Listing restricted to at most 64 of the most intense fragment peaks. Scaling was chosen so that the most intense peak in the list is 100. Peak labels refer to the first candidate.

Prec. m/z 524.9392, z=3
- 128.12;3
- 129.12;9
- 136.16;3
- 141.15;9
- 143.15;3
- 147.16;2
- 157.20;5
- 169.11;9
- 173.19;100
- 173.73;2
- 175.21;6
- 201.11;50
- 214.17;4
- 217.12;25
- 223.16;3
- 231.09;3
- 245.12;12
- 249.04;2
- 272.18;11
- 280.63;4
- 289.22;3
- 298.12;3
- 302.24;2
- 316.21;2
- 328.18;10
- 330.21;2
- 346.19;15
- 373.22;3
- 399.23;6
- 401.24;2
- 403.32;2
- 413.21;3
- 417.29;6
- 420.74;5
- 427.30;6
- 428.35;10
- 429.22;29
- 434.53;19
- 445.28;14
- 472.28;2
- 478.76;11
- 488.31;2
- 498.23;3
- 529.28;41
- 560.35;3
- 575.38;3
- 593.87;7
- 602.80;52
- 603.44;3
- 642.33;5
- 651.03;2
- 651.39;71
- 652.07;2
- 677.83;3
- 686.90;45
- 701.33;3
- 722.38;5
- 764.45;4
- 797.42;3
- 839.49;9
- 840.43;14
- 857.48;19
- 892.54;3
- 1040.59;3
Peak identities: 175.21 (y_1) | 289.22 (y_2) | 445.28 (y_3) | 223.16 (y_3²⁺) | 560.35 (y_4) | 857.48 (y_7) | 429.22 (y_7²⁺) | 478.76 (y_8²⁺) | 529.28 (y_9²⁺) | 602.80 (y_10²⁺) | 651.39 (y_11²⁺) | 686.90 (y_12²⁺) | 201.11 (b_2) | 272.18 (b_3) | 157.20 (y_1-H2O) | 427.30 (y_3-H2O) | 840.43 (y_7-NH3) | 173.19 (a_2) | 488.31 (a_5) | 434.53 (y_11³⁺ or b_9-NH3²⁺)
Assignment: SIAPFTVPAEDRNR, 0.99
Monoisotopic mass: 1571.8056 Da
Error: -6.2 ppm
Cleavages seen: 10 of 13
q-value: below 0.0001
Precursor neutral mass: 1571.796 Da
Order not fixed by the main ion series: S1-I2, P8-E10

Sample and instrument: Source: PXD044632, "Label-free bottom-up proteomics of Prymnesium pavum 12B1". The sample material stems from Prymnesium parvum. Sample details: strain: 12B1; material: lyophilized cell pellet; extract: tryptic peptides (urea/SDS lysate). The digestion used trypsin. Acquisition: HCD on Orbitrap Fusion. The fragment scans are low resolution (about ±0.5 m/z).